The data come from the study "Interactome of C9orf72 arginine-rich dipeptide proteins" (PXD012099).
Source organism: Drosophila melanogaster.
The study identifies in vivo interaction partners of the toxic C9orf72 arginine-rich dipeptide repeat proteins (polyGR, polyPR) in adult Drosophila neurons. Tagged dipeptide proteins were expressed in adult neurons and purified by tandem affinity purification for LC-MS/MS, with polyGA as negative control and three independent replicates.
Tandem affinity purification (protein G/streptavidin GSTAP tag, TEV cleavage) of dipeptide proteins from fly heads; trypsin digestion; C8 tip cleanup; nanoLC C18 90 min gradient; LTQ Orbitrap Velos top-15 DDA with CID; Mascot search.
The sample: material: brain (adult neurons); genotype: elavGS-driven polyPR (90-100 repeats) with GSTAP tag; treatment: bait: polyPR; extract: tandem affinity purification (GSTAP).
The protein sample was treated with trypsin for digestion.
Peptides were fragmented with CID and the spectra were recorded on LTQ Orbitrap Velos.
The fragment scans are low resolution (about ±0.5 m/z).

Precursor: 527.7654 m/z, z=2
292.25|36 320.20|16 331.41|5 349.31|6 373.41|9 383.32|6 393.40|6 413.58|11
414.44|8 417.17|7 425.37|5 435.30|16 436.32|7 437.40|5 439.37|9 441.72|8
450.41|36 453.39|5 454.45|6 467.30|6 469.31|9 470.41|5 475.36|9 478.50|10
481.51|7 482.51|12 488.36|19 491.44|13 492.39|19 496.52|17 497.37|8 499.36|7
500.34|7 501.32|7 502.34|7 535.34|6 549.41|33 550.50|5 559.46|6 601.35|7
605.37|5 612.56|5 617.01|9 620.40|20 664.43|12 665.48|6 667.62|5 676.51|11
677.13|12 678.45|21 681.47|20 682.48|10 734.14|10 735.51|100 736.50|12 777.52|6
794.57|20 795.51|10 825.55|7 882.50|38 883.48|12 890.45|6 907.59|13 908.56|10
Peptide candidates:
1. D[Carbamidomethyl]FDAVGFVK 75%
2. [Carbamidomethyl]-DFDAVGFVK 15%
Localization is not certain.
Protein match: ADP,ATP carrier protein (sesB, Q26365) | Position in protein: 17-25 | Protein's organism: Drosophila melanogaster
Ions assigned, taking the likeliest candidate: y(7) at 735.51, y(8) at 882.50, a(2) at 292.25, y(4) at 450.41, y(5) at 549.41, y(6) at 620.40, b(2) at 320.20, b(3) at 435.30, y(7) M+1 at 736.50, y(8) M+1 at 883.48, b(3)-H2O at 417.17, y(3) at 393.40, b(8)-H2O at 890.45, b(5) at 605.37, y(5) M+1 at 550.50